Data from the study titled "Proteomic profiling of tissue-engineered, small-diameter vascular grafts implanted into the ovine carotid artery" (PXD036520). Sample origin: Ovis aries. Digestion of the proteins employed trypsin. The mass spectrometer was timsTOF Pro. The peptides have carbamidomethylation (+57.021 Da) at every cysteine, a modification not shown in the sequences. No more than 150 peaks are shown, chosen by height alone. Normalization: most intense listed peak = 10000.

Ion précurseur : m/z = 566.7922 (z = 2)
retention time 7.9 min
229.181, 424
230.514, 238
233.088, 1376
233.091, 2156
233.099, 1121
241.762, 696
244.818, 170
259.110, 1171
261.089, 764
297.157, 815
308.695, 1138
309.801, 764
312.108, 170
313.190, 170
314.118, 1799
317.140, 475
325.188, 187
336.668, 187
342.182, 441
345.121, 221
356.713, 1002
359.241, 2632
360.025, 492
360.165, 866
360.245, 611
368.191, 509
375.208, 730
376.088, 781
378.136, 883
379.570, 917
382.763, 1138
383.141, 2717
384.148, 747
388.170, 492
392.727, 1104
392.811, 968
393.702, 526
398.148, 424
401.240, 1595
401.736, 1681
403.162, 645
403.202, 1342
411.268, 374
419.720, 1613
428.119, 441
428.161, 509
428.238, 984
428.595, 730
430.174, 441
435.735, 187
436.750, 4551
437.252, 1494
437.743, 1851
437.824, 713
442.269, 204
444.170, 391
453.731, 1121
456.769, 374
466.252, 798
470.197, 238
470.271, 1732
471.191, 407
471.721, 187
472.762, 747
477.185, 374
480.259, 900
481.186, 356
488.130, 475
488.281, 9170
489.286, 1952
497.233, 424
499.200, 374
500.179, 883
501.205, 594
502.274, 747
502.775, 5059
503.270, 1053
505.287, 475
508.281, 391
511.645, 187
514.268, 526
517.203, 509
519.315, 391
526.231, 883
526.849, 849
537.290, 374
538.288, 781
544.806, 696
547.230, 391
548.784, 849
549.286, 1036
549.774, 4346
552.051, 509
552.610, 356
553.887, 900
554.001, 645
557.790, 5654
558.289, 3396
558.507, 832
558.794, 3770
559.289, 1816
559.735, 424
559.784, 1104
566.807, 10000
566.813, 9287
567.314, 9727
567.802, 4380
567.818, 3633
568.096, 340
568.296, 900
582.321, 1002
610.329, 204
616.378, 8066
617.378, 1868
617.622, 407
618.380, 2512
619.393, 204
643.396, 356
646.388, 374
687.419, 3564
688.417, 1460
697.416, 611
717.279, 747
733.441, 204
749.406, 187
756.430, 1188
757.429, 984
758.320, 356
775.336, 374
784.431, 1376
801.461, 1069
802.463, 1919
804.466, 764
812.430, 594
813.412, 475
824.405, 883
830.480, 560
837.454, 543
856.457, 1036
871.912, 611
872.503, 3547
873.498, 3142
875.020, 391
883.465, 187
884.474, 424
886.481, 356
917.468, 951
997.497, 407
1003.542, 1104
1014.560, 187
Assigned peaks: 359.241 y3 +IAR, 488.281 y4 +E, 616.378 y5 +K, 308.695 y5++, 687.419 y6 +A, 801.461 y7 +N, 401.240 y7++, 872.503 y8 +A, 436.750 y8++, 1003.542 y9 +M, 502.274 y9++, 261.089 b2 +EM, 517.203 b5 +ANA, 470.271 y4-H2O, 784.431 y7-NH3, 392.727 y7-NH3++, 428.238 y8-NH3++, 314.118 b3-H2O, 428.161 b4-H2O, 499.200 b5-H2O, 500.179 b5-NH3, 233.099 a2, 557.790 precursor-H2O++, 388.170 internal-MANA, 442.269 internal-AKEI, 360.245 y3 isotope, 437.252 y8++ isotope, 489.286 y4 isotope, 558.289 precursor-H2O++ isotope, 558.794 precursor-H2O++ 2nd isotope, 617.378 y5 isotope, 688.417 y6 isotope
Best match: EMANAKEIAR
How sure: 99%
Modifications: none
Monoisotopic mass: 1131.5706 Da
Mass error: -0.7 ppm
Cleavages seen: 7 of 9
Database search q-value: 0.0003
Precursor neutral mass: 1131.570 Da